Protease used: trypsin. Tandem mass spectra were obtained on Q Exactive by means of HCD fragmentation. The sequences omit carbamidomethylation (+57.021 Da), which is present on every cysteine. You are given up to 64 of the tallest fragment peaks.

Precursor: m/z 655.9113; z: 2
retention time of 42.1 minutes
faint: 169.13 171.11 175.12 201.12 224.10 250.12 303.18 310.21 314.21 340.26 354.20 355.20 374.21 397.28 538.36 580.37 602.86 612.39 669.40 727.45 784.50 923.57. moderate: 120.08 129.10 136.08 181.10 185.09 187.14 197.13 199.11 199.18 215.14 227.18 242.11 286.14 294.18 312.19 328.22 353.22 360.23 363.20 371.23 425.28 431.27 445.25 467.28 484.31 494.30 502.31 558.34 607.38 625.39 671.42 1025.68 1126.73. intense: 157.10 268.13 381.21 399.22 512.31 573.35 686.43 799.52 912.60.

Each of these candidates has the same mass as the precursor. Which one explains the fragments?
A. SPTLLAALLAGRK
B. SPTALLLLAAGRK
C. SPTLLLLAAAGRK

Answer: C
Count the b and y ions that match: 11 for A, 8 for B and 15 for C.

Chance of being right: 0.99
Matched peaks: {"129.10": "y1-H2O", "157.10": "a2", "171.11": "int PT-CO", "181.10": "int PT-H2O", "185.09": "b2", "187.14": "int TL-CO", "197.13": "int TL-H2O", "199.11": "int PT", "199.18": "int LL-CO", "215.14": "int TL", "227.18": "int LL", "268.13": "b3-H2O", "286.14": "b3", "294.18": "int PTL-H2O", "310.21": "int TLL-H2O", "312.19": "int PTL", "328.22": "int TLL", "340.26": "int LLL", "360.23": "y3", "371.23": "a4", "381.21": "b4-H2O", "399.22": "b4", "425.28": "int PTLL", "431.27": "y4", "484.31": "a5", "494.30": "b5-H2O", "502.31": "y5", "512.31": "b5", "538.36": "int PTLLL", "573.35": "y6", "607.38": "b6-H2O", "612.39": "y12++", "625.39": "b6", "669.40": "y7-NH3", "686.43": "y7", "799.52": "y8", "912.60": "y9", "1025.68": "y10", "1126.73": "y11"}